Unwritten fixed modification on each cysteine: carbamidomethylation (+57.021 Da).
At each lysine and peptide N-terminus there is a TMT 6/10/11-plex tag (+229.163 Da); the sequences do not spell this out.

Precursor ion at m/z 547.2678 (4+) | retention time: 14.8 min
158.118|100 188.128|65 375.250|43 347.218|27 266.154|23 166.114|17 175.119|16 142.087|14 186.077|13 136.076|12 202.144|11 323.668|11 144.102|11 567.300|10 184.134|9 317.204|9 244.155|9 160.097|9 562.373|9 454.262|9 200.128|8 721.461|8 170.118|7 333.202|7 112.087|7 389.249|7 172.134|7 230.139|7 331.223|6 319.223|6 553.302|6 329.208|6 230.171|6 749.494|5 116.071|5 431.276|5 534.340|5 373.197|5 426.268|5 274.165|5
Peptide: SHPRPAEEYEDDAERR
Confidence: 0.90
Mods: only the fixed ones; Formula: C88[13C]4H141N28[15N]O33; Precursor mass error: +3.2 ppm; Bond coverage: 7 of 15; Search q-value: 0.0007; Protein match: Titin (Ttn, A2ASS6); Residues: 34081-34096
What each peak is:
y1	175.119
y2	331.223
y2²⁺	166.114
y4²⁺	266.154
y5²⁺	323.668
b1	317.204
b2	454.262
b8²⁺	567.300
a2	426.268
immonium R-NH3	112.087
immonium Y	136.076
cleaved tag	230.171

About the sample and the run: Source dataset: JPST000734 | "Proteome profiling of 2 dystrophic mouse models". The sample material stems from Mus musculus. Sample details: strain: C57BL/6 background; material: tibialis anterior muscle; health: mixed: healthy and Duchenne muscular dystrophy models; time: 80 weeks of age; multiplexed genotypes: wild type, mdx, mdx52 (3 mice each); fraction: IEF fraction 67. Enzymatic digestion was performed using trypsin. For these measurements the instrument was Q Exactive and fragmentation was done by HCD.